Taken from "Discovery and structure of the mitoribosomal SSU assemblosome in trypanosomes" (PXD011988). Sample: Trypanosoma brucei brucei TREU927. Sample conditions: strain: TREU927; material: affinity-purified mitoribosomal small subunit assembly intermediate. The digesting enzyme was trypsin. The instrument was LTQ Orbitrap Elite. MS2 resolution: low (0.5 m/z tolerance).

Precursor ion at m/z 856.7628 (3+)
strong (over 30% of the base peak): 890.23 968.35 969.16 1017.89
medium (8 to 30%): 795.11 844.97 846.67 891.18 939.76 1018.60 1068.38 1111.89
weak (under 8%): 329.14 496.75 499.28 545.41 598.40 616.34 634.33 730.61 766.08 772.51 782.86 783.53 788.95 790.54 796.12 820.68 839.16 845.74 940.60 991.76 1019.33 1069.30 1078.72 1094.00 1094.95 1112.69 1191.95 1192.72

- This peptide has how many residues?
  24 residues in total.

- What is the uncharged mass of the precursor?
  The m/z less the proton mass (1.00728), all multiplied by 3, is 2567.267 Da.

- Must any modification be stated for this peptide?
  Yes, the peptide is modified: carbamidomethylation on C3.

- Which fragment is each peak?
  329.14 is b3-H2O, 545.41 is y5, 616.34 is b6-H2O, 634.33 is b6, 772.51 is b8-H2O, 790.54 is b8, 795.11 is y22^3 or y7, 846.67 is y15^2, 890.23 is y16^2, 939.76 is y17^2, 968.35 is y18^2, 991.76 is y9, 1017.89 is y19^2, 1068.38 is y20^2, 1078.72 is y10, 1111.89 is y21^2

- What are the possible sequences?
  VSC[Carbamidomethyl]STVGVSTTTFYSPVLHGDVVR [99%]

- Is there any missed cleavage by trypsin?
  None present.

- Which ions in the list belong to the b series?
  b6 and b8.

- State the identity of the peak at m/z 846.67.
  The ion y15^2 accounts for m/z 846.67: the last 15 residues (TTTFYSPVLHGDVVR), charge 2+.